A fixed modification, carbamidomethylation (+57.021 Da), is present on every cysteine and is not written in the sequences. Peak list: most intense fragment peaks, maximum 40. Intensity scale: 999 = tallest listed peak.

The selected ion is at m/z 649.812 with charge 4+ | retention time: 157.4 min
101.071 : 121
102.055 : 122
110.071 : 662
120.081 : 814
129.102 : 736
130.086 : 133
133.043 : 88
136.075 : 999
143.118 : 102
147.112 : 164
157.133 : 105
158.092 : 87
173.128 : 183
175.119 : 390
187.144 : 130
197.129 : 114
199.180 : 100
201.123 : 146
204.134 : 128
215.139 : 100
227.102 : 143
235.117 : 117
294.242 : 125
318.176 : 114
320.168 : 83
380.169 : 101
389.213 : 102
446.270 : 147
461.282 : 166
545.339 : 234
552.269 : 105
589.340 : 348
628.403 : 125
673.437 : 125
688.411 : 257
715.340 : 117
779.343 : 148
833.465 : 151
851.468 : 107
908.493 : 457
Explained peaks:
y1	175.119
y4	461.282
y5	589.340
y6	688.411
y7	851.468
y8	908.493
y1-NH3	158.092
y7-H2O	833.465
a1	101.071
immonium E	102.055
immonium H	110.071
immonium F	120.081
immonium Y	136.075
Leading candidate: QDDM(ox)WEHIATFNALGYVQASKR (90%)
Mods: oxidation on M4
Chemical formula: C114H170N32O36S
Monoisotopic mass: 2595.2176 Da
Share of listed intensity explained: 54%
Bond coverage: 6 of 21
From protein: NudC domain-containing protein 1 (NUDCD1, Q96RS6)
Species: Homo sapiens
Precursor neutral mass: 2595.219 Da
Order taken from the database: Q1-L14, A19-K21

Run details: Sample from Homo sapiens. Peptides were generated by digestion with trypsin. These are HCD spectra.